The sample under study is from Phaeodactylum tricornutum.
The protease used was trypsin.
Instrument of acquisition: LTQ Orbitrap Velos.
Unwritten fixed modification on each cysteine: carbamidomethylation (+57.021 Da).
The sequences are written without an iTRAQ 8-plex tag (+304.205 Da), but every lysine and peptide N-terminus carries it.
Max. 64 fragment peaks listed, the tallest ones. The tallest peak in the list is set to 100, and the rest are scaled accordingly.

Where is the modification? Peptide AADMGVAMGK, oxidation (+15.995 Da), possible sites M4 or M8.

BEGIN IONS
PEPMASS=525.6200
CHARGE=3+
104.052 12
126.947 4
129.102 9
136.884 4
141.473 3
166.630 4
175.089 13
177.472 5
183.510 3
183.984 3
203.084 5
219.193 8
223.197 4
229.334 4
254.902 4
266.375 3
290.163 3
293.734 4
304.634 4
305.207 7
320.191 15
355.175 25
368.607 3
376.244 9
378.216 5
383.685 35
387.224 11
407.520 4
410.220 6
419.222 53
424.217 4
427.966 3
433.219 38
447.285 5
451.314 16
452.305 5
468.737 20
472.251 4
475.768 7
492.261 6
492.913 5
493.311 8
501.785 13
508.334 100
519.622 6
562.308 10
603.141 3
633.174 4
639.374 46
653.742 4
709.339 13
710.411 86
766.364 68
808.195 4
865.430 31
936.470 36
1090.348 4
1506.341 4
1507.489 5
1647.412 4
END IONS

The modification must be on M4, not on M8, to fit y3 at 639.374, y4 at 710.411 and b5 at 766.364. site: M4 | peptide: AADM(+15.99)GVAMGK.

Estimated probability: 0.99
Ion assignments:
* 508.334 = y2
* 710.411 = y4
* 766.364 = b5
* 639.374 = y3
* 936.470 = b7
* 865.430 = b6
* 451.314 = y1
* 320.191 = y3²⁺
* 709.339 = b4
* 175.089 = int. AM-CO
* 104.052 = immonium M
* 562.308 = b3
* 376.244 = b1
* 305.207 = tag ion
* 203.084 = int. AM
* 447.285 = b2